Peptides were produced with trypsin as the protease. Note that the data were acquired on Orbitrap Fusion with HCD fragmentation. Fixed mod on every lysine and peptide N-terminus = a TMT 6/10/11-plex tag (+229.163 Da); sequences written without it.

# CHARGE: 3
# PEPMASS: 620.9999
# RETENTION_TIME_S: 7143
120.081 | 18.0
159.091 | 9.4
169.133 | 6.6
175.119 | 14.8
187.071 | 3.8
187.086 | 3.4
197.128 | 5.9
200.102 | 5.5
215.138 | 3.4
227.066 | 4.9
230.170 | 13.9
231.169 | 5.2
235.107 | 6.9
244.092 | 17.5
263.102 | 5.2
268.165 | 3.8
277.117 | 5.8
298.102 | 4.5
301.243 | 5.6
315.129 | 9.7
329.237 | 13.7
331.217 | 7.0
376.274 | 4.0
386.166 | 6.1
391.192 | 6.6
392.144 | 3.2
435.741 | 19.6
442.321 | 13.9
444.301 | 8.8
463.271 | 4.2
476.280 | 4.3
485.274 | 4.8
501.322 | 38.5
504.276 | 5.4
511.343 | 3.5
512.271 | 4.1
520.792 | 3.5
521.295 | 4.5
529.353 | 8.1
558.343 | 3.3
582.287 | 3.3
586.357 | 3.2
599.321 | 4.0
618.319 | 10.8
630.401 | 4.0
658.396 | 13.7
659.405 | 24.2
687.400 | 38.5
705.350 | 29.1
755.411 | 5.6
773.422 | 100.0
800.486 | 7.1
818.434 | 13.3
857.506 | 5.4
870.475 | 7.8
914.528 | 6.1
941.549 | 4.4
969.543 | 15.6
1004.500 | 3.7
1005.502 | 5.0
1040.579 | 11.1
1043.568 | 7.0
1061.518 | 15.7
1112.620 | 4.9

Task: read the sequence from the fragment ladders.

With m/z 620.9999 and charge 3+, the precursor has a neutral mass of 1859.978 Da.

y series read C-terminus first; origin at water plus a proton (19.018):
y1 175.119: +156.101 = R
y3 391.192: +216.073 = a gap consistent with D + T, or E + S
y4 504.276: +113.084 = L/I
y5 618.319: +114.043 = N
y6 705.350: +87.031 = S
y7 818.434: +113.084 = L/I
y ion 1004.500: +186.066 = a gap consistent with W, or A + D, or E + G
y ion 1061.518: +57.018 = G
Whole peptide (MH+) minus the last y ion: 799.47 = an unassigned stretch

Starting from a proton (1.007), the b series reads from the N-terminus:
b1 331.217: +330.210 = T with the terminal +229.16
b2 444.301: +113.084 = L/I
b3 501.322: +57.021 = G
b4 687.400: +186.078 = W
b5 800.486: +113.086 = L/I
b6 857.506: +57.020 = G
b7 914.528: +57.022 = G
b8 1043.568: +129.040 = E

So far the sequence reads TLGWLGGELSNL[216.073]R, with masses in place of the unread parts. I and L are not distinguished.

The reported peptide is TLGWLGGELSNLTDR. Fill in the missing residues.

The gap of 216.073 is TD, calculated 216.075.
Total: 1859.994 Da calculated, 1859.978 Da from the precursor.

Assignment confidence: high
Interpreted peaks: 159.091 (W immonium) | 175.119 (y1) | 230.170 (whole tag) | 244.092 (internal GGE) | 331.217 (b1) | 391.192 (y3) | 444.301 (b2) | 501.322 (b3) | 504.276 (y4) | 618.319 (y5) | 659.405 (a4) | 687.400 (b4) | 705.350 (y6) | 800.486 (b5) | 818.434 (y7) | 857.506 (b6) | 914.528 (b7) | 1004.500 (y9) | 1043.568 (b8) | 1061.518 (y10)